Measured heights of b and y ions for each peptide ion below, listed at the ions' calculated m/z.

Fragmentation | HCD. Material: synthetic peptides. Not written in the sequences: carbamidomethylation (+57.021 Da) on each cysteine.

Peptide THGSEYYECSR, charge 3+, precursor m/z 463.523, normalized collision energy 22
{175.119, 40} [y1]
{211.594, 40} [y3^2]
{239.114, 50} [b2]
{256.609, 10} [b5^2]
{262.151, 100} [y2]
{276.116, 70} [y4^2]
{338.140, 50} [b6^2]
{357.647, 280} [y5^2]
{383.167, 30} [b4]
{419.672, 70} [b7^2]
{422.182, 630} [y3]
{439.179, 40} [y6^2]
{484.193, 40} [b8^2]
{512.210, 400} [b5]
{551.224, 1000} [y4]
{675.273, 920} [b6]
{714.288, 350} [y5]
{838.337, 160} [b7]
{877.351, 10} [y6]
{967.379, 30} [b8]

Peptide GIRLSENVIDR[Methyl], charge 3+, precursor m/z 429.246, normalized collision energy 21
{171.113, 20} [b2]
{189.135, 60} [y1]
{209.126, 70} [y3^2]
{258.661, 40} [y4^2]
{304.162, 350} [y2]
{315.682, 90} [y5^2]
{327.214, 20} [b3]
{328.690, 20} [b6^2]
{385.711, 150} [b7^2]
{417.246, 1000} [y3]
{435.246, 110} [b8^2]
{440.298, 10} [b4]
{516.314, 140} [y4]
{527.330, 40} [b5]
{558.312, 50} [y9^2]
{630.357, 90} [y5]
{656.373, 130} [b6]
{770.416, 430} [b7]
{869.484, 80} [b8]

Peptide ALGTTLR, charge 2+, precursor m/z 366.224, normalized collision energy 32
{175.119, 250} [y1]
{185.128, 130} [b2]
{242.150, 20} [b3]
{288.203, 40} [y2]
{389.251, 70} [y3]
{490.298, 70} [y4]
{547.320, 1000} [y5]
{660.404, 50} [y6]

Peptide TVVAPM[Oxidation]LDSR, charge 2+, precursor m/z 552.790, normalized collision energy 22
{201.123, 1000} [b2]
{262.151, 80} [y2]
{300.192, 560} [b3]
{367.679, 790} [y6^2]
{371.229, 350} [b4]
{377.178, 20} [y3]
{403.197, 190} [y7^2]
{452.731, 520} [y8^2]
{490.262, 20} [y4]
{502.266, 30} [y9^2]
{637.297, 10} [y5]
{734.350, 790} [y6]
{805.387, 440} [y7]
{843.428, 10} [b8]
{904.456, 730} [y8]

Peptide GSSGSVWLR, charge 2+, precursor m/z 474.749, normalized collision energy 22
{145.061, 367} [b2]
{175.119, 224} [y1]
{232.093, 61} [b3]
{288.203, 204} [y2]
{289.114, 61} [b4]
{330.695, 41} [y5^2]
{376.146, 82} [b5]
{402.722, 449} [y7^2]
{446.238, 102} [y8^2]
{474.282, 1000} [y3]
{573.351, 408} [y4]
{660.383, 408} [y5]
{717.404, 612} [y6]
{774.378, 20} [b8]
{804.436, 673} [y7]

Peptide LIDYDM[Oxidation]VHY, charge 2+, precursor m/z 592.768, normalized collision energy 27
{182.081, 20} [y1]
{227.175, 200} [b2]
{319.140, 230} [y2]
{342.202, 90} [b3]
{418.208, 30} [y3]
{536.226, 20} [y8^2]
{565.244, 40} [y4]
{680.271, 100} [y5]
{843.334, 170} [y6]
{958.361, 1000} [y7]
{1071.445, 120} [y8]

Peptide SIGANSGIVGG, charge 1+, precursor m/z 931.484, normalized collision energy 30
{201.123, 236} [b2]
{232.129, 345} [y3]
{258.145, 1000} [b3]
{329.182, 400} [b4]
{443.225, 600} [b5]
{489.267, 91} [y6]
{530.257, 364} [b6]
{587.278, 854} [b7]
{603.310, 127} [y7]
{700.362, 691} [b8]
{731.368, 73} [y9]
{799.431, 236} [b9]

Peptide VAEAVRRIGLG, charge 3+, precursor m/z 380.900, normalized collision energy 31
{171.113, 30} [b2]
{189.123, 10} [y2]
{385.753, 10} [y7^2]
{421.272, 110} [y8^2]
{476.788, 30} [b9^2]
{485.793, 320} [y9^2]
{515.330, 20} [y5]
{521.312, 1000} [y10^2]

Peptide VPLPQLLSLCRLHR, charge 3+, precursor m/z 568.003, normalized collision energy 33
{175.119, 60} [y1]
{197.128, 140} [b2]
{310.213, 20} [b3]
{471.259, 10} [y7^2]
{527.801, 30} [y8^2]
{535.324, 30} [b5]
{584.343, 80} [y9^2]
{648.372, 90} [y10^2]
{696.898, 1000} [y11^2]
{753.440, 190} [y12^2]
{801.967, 160} [y13^2]

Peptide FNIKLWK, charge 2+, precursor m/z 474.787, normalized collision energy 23
{147.113, 650} [y1]
{262.119, 920} [b2]
{333.192, 250} [y2]
{375.203, 150} [b3]
{401.253, 520} [y6^2]
{446.276, 270} [y3]
{503.298, 50} [b4]
{574.371, 550} [y4]
{616.382, 280} [b5]
{687.455, 1000} [y5]
{801.498, 520} [y6]
{802.461, 650} [b6]

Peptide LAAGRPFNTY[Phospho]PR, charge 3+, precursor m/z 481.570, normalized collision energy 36
{175.119, 160} [y1]
{185.128, 200} [b2]
{272.172, 160} [y2]
{487.710, 140} [y7^2]
{515.201, 20} [y3]
{565.761, 20} [y8^2]
{594.271, 170} [y9^2]
{616.249, 70} [y4]
{629.790, 1000} [y10^2]
{665.309, 990} [y11^2]
{730.292, 110} [y5]
{877.360, 70} [y6]
{974.413, 390} [y7]

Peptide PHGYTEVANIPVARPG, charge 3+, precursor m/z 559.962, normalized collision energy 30
{173.092, 40} [y2]
{235.119, 20} [b2]
{298.679, 300} [y6^2]
{343.151, 20} [b6^2]
{392.685, 50} [b7^2]
{400.230, 80} [y4]
{428.203, 50} [b8^2]
{455.204, 10} [b4]
{485.225, 50} [b9^2]
{499.299, 100} [y5]
{541.767, 20} [b10^2]
{596.352, 1000} [y6]
{685.294, 110} [b6]
{709.436, 20} [y7]
{784.362, 120} [b7]
{823.478, 30} [y8]
{855.400, 110} [b8]
{969.442, 270} [b9]
{1082.526, 40} [b10]